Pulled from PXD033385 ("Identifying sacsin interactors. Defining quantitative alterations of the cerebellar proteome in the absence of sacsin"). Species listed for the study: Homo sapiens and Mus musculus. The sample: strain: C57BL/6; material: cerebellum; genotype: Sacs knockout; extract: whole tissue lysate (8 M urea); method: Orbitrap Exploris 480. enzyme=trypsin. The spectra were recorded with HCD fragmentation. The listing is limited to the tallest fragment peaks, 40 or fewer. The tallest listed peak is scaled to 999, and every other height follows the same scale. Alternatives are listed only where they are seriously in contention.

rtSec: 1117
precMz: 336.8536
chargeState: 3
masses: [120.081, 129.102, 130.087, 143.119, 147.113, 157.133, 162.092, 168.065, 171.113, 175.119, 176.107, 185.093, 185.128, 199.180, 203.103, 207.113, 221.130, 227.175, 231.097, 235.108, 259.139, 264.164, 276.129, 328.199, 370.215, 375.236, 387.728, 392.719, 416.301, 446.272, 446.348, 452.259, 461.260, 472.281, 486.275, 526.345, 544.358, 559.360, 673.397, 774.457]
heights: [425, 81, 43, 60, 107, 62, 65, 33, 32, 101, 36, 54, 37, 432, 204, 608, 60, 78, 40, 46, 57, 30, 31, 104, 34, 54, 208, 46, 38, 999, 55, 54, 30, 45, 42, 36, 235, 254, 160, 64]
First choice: SFTEQLRK
Probability: 99%
Precursor mass error: -1.0 ppm
Bond coverage: 6 of 7
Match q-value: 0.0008
Neutral mass: 1007.539 Da
Peak annotations:
- y1, 147.113
- y3, 416.301
- y4, 544.358
- y5, 673.397
- y6, 774.457
- y6++, 387.728
- y7++, 461.260
- b2, 235.108
- y1-H2O, 129.102
- y1-NH3, 130.087
- y4-H2O, 526.345
- y4-NH3++, 264.164
- y5-H2O++, 328.199
- y7-H2O++, 452.259
- a2, 207.113
- internal TE-CO, 203.103
- internal TE, 231.097
- immonium F, 120.081